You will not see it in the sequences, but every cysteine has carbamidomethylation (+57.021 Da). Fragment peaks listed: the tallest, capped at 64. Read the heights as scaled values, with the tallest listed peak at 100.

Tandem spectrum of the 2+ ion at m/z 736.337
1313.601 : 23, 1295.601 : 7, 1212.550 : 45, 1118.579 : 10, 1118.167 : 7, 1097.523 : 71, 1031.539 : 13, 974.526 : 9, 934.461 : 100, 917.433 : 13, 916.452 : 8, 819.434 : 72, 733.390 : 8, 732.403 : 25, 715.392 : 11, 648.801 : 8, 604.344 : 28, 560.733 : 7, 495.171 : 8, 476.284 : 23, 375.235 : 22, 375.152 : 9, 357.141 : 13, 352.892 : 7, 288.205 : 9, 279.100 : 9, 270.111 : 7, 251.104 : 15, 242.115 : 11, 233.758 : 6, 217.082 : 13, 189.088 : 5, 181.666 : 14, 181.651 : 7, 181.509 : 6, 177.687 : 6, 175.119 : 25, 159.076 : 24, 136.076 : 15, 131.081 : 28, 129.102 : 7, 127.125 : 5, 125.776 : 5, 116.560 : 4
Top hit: SATDYDSQQTSLR (prob. 0.99)
PTMs: none | Formula: C59H94N18O26 | Calculated monoisotopic mass: 1470.6587 Da | Matched intensity: 81% | Backbone bonds with an ion: 11 of 12 | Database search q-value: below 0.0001 | Source protein: Ribonuclease VapC17 (vapC17, P9WF95) | Organism: Mycobacterium tuberculosis | Residues the ladder does not order: S1-A2
Peak labels:
y_1: 175.119
y_2: 288.205
y_3: 375.235
y_4: 476.284
y_5: 604.344
y_6: 732.403
y_7: 819.434
y_8: 934.461
y_9: 1097.523
y_10: 1212.550
y_11: 1313.601
b_2: 159.076
b_4: 375.152
y_8-H2O: 916.452
y_8-NH3: 917.433
y_11-H2O: 1295.601
b_3-H2O: 242.115
b_4-H2O: 357.141
a_2: 131.081
int TS: 189.088
int TD: 217.082
int DY-CO: 251.104
int DY: 279.100
int TDYD: 495.171
immonium Y: 136.076

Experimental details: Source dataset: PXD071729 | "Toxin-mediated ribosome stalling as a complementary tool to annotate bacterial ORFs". Organism(s): Mycobacterium tuberculosis H37Rv. Proteolysis was carried out with trypsin. Recorded on Orbitrap Eclipse.